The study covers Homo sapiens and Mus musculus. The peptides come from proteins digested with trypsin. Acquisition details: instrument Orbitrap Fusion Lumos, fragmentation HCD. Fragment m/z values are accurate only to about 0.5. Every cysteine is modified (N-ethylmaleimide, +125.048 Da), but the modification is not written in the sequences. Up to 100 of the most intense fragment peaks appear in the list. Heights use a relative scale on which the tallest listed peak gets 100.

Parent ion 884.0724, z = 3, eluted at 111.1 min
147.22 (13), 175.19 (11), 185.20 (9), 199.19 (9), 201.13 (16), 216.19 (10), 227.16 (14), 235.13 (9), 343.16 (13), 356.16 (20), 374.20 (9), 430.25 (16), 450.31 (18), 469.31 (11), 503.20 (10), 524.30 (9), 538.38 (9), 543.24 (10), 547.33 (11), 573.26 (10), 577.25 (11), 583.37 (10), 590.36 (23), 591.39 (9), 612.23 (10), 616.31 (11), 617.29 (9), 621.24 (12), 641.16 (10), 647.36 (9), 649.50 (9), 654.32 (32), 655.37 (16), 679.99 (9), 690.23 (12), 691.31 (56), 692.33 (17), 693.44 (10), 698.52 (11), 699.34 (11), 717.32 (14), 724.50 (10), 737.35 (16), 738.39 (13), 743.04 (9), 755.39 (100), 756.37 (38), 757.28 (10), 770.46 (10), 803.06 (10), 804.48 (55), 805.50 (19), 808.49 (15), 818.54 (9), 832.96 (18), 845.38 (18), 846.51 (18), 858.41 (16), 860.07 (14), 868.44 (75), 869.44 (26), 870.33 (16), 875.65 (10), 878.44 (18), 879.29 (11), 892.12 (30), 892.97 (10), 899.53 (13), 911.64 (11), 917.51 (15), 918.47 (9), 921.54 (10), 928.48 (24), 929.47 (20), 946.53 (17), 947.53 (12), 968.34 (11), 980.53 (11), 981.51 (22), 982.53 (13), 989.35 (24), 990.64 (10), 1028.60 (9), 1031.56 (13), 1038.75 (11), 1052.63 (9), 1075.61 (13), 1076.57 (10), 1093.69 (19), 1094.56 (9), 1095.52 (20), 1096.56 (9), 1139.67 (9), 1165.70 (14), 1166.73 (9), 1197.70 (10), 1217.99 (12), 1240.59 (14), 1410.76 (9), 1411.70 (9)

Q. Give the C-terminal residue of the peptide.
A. The residue is arginine (R).

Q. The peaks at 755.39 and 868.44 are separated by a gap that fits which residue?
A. Gap: 113.05 | Match: leucine or isoleucine (L/I) | Residue mass: 113.08

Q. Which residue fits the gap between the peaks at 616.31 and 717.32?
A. The gap is 101.01, which matches threonine (T), residue mass 101.05.

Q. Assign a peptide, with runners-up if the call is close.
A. FPEELTQTFM[+15.9949]SCNLITGM[+15.9949]FQR - 99%

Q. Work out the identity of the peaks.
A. 175.19: y1, 450.31: y3, 654.32: y5, 755.39: y6, 868.44: y7, 981.51: y8, 1095.52: y9, 1410.76: y11, 374.20: b3, 503.20: b4, 616.31: b5, 717.32: b6, 845.38: b7, 946.53: b8, 1240.59: b10, 892.12: b14^2, 737.35: y6-18, 227.16: b2-18, 356.16: b3-18, 928.48: b8-18, 1165.70: b19-18^2, 655.37: y5+i, 756.37: y6+i, 869.44: y7+i, 947.53: b8+i, 982.53: y8+i, 1096.56: y9+i, 1411.70: y11+i

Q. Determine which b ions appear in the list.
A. b3, b4, b5, b6, b7, b8, b10 and b14.

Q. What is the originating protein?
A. Elongation factor 1-gamma (EEF1G, P26641, Homo sapiens), residues 328 to 348; the same sequence is also encoded elsewhere (other genes: 1).

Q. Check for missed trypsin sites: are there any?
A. None present.